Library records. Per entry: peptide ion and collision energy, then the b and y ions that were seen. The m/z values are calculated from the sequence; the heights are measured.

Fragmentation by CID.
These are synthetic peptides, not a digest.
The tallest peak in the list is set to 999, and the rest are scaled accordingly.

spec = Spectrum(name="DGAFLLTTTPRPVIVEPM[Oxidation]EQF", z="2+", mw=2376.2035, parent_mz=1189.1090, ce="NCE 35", peaks=[(391.161, 31, "b4"), (423.187, 10, "y3"), (504.245, 54, "b5"), (570.223, 19, "y4"), (587.317, 36, "b11(2+)"), (617.329, 85, "b6"), (667.276, 627, "y5"), (718.377, 71, "b7"), (729.376, 7, "y12(2+)"), (791.454, 18, "b15(2+)"), (796.318, 137, "y6"), (819.425, 29, "b8"), (830.424, 5, "y14(2+)"), (855.975, 10, "b16(2+)"), (880.948, 8, "y15(2+)"), (895.387, 93, "y7"), (904.501, 10, "b17(2+)"), (920.472, 65, "b9"), (937.490, 22, "y16(2+)"), (978.019, 20, "b18(2+)"), (994.032, 46, "y17(2+)"), (1008.471, 91, "y8"), (1017.525, 10, "b10"), (1042.540, 37, "b19(2+)"), (1067.566, 25, "y18(2+)"), (1103.085, 10, "y19(2+)"), (1106.570, 206, "b20(2+)"), (1107.539, 26, "y9"), (1131.596, 63, "y20(2+)"), (1173.626, 107, "b11"), (1204.592, 56, "y10"), (1270.679, 7, "b12"), (1360.693, 37, "y11"), (1369.747, 181, "b13"), (1457.746, 999, "y12"), (1482.832, 215, "b14"), (1558.793, 402, "y13"), (1581.900, 455, "b15"), (1659.841, 174, "y14"), (1710.943, 725, "b16"), (1760.889, 259, "y15"), (1807.995, 4, "b17"), (1873.973, 73, "y16"), (1955.031, 25, "b18"), (1987.057, 9, "y17")])

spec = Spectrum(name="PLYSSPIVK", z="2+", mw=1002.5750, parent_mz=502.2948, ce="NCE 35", peaks=[(147.113, 7, "y1"), (211.144, 286, "b2"), (246.181, 16, "y2"), (272.179, 1, "y5(2+)"), (359.265, 2, "y3"), (374.207, 91, "b3"), (397.226, 12, "y7(2+)"), (453.768, 6, "y8(2+)"), (456.318, 36, "y4"), (461.239, 26, "b4"), (543.350, 74, "y5"), (548.271, 13, "b5"), (630.382, 290, "y6"), (645.324, 4, "b6"), (758.408, 23, "b7"), (793.445, 999, "y7"), (857.477, 35, "b8"), (906.529, 113, "y8")])

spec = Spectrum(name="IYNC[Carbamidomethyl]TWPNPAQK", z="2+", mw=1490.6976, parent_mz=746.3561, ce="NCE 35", peaks=[(275.171, 33, "y2"), (277.155, 24, "b2"), (346.208, 8, "y3"), (391.198, 37, "b3"), (420.722, 1, "y7(2+)"), (443.261, 225, "y4"), (471.246, 7, "y8(2+)"), (551.228, 57, "b4"), (551.261, 57, "y9(2+)"), (557.304, 47, "y5"), (608.282, 228, "y10(2+)"), (652.276, 47, "b5"), (654.357, 999, "y6"), (689.814, 93, "y11(2+)"), (838.355, 319, "b6"), (840.436, 305, "y7"), (935.408, 19, "b7"), (941.484, 159, "y8"), (1049.451, 117, "b8"), (1101.515, 111, "y9"), (1146.504, 6, "b9"), (1215.557, 110, "y10"), (1217.541, 45, "b10"), (1345.599, 76, "b11"), (1378.621, 2, "y11")])

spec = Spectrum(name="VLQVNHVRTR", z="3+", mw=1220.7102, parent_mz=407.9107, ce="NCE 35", peaks=[(175.119, 4, "y1"), (213.160, 66, "b2"), (216.638, 1, "y3(2+)"), (266.172, 5, "y4(2+)"), (276.167, 1, "y2"), (334.701, 8, "y5(2+)"), (341.218, 22, "b3"), (346.198, 1, "b6(2+)"), (391.723, 39, "y6(2+)"), (395.732, 30, "b7(2+)"), (432.268, 3, "y3"), (440.287, 4, "b4"), (441.257, 141, "y7(2+)"), (473.783, 1, "b8(2+)"), (505.286, 999, "y8(2+)"), (524.307, 15, "b9(2+)"), (531.336, 2, "y4"), (554.330, 13, "b5"), (561.828, 164, "y9(2+)"), (668.395, 1, "y5"), (691.389, 2, "b6"), (782.438, 1, "y6"), (790.457, 1, "b7"), (946.558, 1, "b8")])

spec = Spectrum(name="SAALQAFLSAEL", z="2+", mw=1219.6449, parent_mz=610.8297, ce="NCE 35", peaks=[(230.114, 66, "b3"), (261.145, 130, "y2"), (332.182, 101, "y3"), (343.198, 148, "b4"), (419.214, 693, "y4"), (471.256, 433, "b5"), (532.298, 931, "y5"), (542.293, 422, "b6"), (679.366, 545, "y6"), (689.362, 664, "b7"), (750.403, 600, "y7"), (802.446, 999, "b8"), (878.462, 197, "y8"), (889.478, 208, "b9"), (960.515, 174, "b10"), (991.546, 71, "y9"), (1062.583, 10, "y10"), (1089.557, 440, "b11"), (1133.620, 4, "y11")])

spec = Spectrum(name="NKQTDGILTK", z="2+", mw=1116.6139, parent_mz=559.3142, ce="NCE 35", peaks=[(243.145, 149, "b2"), (248.160, 55, "y2"), (266.179, 8, "y5(2+)"), (294.143, 10, "b5(2+)"), (322.654, 5, "b6(2+)"), (361.245, 78, "y3"), (371.204, 115, "b3"), (374.216, 35, "y7(2+)"), (379.196, 6, "b7(2+)"), (435.738, 21, "b8(2+)"), (438.245, 32, "y8(2+)"), (472.251, 69, "b4"), (474.329, 61, "y4"), (486.261, 36, "b9(2+)"), (502.293, 160, "y9(2+)"), (531.350, 999, "y5"), (587.278, 251, "b5"), (644.300, 19, "b6"), (646.377, 93, "y6"), (747.425, 436, "y7"), (757.384, 79, "b7"), (870.468, 98, "b8"), (875.483, 616, "y8"), (971.516, 93, "b9"), (1003.578, 11, "y9")])

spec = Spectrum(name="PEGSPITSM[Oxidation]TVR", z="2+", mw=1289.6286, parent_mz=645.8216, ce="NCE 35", peaks=[(227.103, 141, "b2"), (274.187, 16, "y2"), (284.124, 85, "b3"), (371.156, 290, "b4"), (375.235, 28, "y3"), (412.221, 2, "y7(2+)"), (460.747, 121, "y8(2+)"), (468.209, 28, "b5"), (504.263, 16, "y9(2+)"), (522.270, 32, "y4"), (532.774, 7, "y10(2+)"), (581.293, 78, "b6"), (597.295, 17, "y11(2+)"), (609.302, 121, "y5"), (682.341, 22, "b7"), (710.350, 235, "y6"), (769.373, 9, "b8"), (823.434, 46, "y7"), (916.408, 6, "b9"), (920.487, 999, "y8"), (1007.519, 57, "y9"), (1017.456, 3, "b10"), (1064.541, 337, "y10"), (1116.524, 21, "b11"), (1193.583, 36, "y11")])

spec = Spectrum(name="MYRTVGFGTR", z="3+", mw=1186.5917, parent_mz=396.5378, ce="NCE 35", peaks=[(167.098, 8, "y3(2+)"), (175.119, 16, "y1"), (226.110, 12, "b3(2+)"), (240.632, 65, "y4(2+)"), (269.143, 154, "y5(2+)"), (276.167, 41, "y2"), (276.634, 41, "b4(2+)"), (295.111, 38, "b2"), (326.168, 150, "b5(2+)"), (333.188, 355, "y3"), (354.679, 59, "b6(2+)"), (369.201, 80, "y7(2+)"), (428.213, 42, "b7(2+)"), (447.251, 285, "y8(2+)"), (451.212, 33, "b3"), (456.723, 9, "b8(2+)"), (480.257, 144, "y4"), (507.247, 15, "b9(2+)"), (528.783, 999, "y9(2+)"), (537.278, 384, "y5"), (552.260, 29, "b4"), (636.346, 7, "y6"), (651.328, 103, "b5"), (708.350, 45, "b6"), (737.394, 4, "y7"), (855.418, 3, "b7"), (893.495, 1, "y8"), (912.440, 1, "b8")])

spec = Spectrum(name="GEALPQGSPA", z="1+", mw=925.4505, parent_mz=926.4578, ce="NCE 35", peaks=[(331.161, 2, "y4"), (371.193, 15, "b4"), (459.220, 3, "y5"), (468.245, 10, "b5"), (556.273, 999, "y6"), (596.304, 53, "b6"), (653.325, 58, "b7"), (669.357, 104, "y7"), (740.357, 835, "b8"), (740.394, 835, "y8"), (837.410, 17, "b9"), (869.436, 4, "y9")])

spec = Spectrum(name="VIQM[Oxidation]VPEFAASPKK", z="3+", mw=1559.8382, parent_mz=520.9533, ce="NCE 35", peaks=[(213.160, 140, "b2"), (230.150, 4, "y4(2+)"), (265.668, 3, "y5(2+)"), (275.208, 4, "y2"), (301.187, 9, "y6(2+)"), (341.218, 41, "b3"), (372.261, 17, "y3"), (374.721, 41, "y7(2+)"), (439.243, 7, "y8(2+)"), (459.293, 23, "y4"), (488.254, 343, "b4"), (530.330, 32, "y5"), (537.303, 103, "y10(2+)"), (587.322, 57, "b5"), (601.367, 40, "y6"), (610.821, 336, "y11(2+)"), (674.850, 999, "y12(2+)"), (707.874, 7, "b13(2+)"), (731.392, 95, "y13(2+)"), (748.435, 23, "y7"), (813.417, 23, "b7"), (877.478, 6, "y8"), (960.486, 14, "b8"), (974.531, 27, "y9"), (1031.523, 2, "b9"), (1073.599, 3, "y10"), (1102.560, 1, "b10"), (1189.592, 5, "b11"), (1220.634, 1, "y11")])

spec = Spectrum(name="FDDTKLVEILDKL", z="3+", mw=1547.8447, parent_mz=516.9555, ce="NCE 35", peaks=[(188.116, 1, "y3(2+)"), (244.658, 56, "y4(2+)"), (260.197, 51, "y2"), (263.103, 186, "b2"), (301.200, 103, "y5(2+)"), (304.140, 3, "b5(2+)"), (360.682, 10, "b6(2+)"), (365.721, 27, "y6(2+)"), (375.224, 195, "y3"), (378.130, 54, "b3"), (410.216, 92, "b7(2+)"), (415.255, 31, "y7(2+)"), (471.797, 33, "y8(2+)"), (474.737, 110, "b8(2+)"), (479.177, 66, "b4"), (488.308, 462, "y4"), (531.279, 89, "b9(2+)"), (535.845, 47, "y9(2+)"), (586.368, 160, "y10(2+)"), (587.821, 66, "b10(2+)"), (601.392, 289, "y5"), (607.272, 37, "b5"), (643.882, 999, "y11(2+)"), (701.395, 380, "y12(2+)"), (709.382, 149, "b12(2+)"), (720.356, 85, "b6"), (730.435, 214, "y6"), (819.425, 132, "b7"), (829.503, 24, "y7"), (942.587, 17, "y8"), (948.467, 199, "b8"), (1061.551, 60, "b9"), (1070.682, 1, "y9"), (1171.730, 1, "y10"), (1174.635, 14, "b10"), (1286.757, 1, "y11"), (1289.662, 16, "b11")])

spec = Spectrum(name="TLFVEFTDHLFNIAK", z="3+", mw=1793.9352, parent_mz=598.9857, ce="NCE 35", peaks=[(215.139, 69, "b2"), (218.150, 1, "y2"), (223.142, 1, "y4(2+)"), (331.234, 1, "y3"), (353.218, 1, "y6(2+)"), (362.207, 23, "b3"), (421.748, 2, "y7(2+)"), (445.277, 2, "y4"), (461.276, 9, "b4"), (479.261, 4, "y8(2+)"), (529.785, 5, "y9(2+)"), (545.764, 1, "b9(2+)"), (590.318, 11, "b5"), (592.345, 7, "y5"), (667.841, 62, "y11(2+)"), (675.840, 1, "b11(2+)"), (705.429, 3, "y6"), (717.375, 128, "y12(2+)"), (737.387, 1, "b6"), (790.909, 999, "y13(2+)"), (824.922, 1, "b14(2+)"), (838.435, 1, "b7"), (842.488, 4, "y7"), (847.451, 8, "y14(2+)"), (953.461, 1, "b8"), (957.515, 1, "y8"), (1058.563, 1, "y9"), (1090.520, 1, "b9"), (1205.631, 1, "y10")])

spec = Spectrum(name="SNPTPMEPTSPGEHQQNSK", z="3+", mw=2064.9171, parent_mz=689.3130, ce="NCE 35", peaks=[(202.082, 10, "b2"), (234.145, 1, "y2"), (299.135, 4, "b3"), (348.188, 2, "y3"), (371.186, 7, "y6(2+)"), (400.183, 79, "b4"), (464.218, 2, "y8(2+)"), (476.246, 3, "y4"), (497.235, 6, "b5"), (512.744, 29, "y9(2+)"), (556.260, 160, "y10(2+)"), (604.305, 15, "y5"), (606.784, 3, "y11(2+)"), (628.276, 12, "b6"), (655.310, 132, "y12(2+)"), (719.831, 21, "y13(2+)"), (741.364, 5, "y6"), (757.319, 13, "b7"), (785.352, 34, "y14(2+)"), (833.878, 999, "y15(2+)"), (854.371, 2, "b8"), (870.406, 4, "y7"), (884.402, 136, "y16(2+)"), (932.928, 602, "y17(2+)"), (955.419, 2, "b9"), (960.413, 6, "b18(2+)"), (1024.481, 9, "y9"), (1042.451, 1, "b10"), (1111.513, 2, "y10"), (1139.504, 1, "b11"), (1212.560, 1, "y11"), (1309.613, 3, "y12")])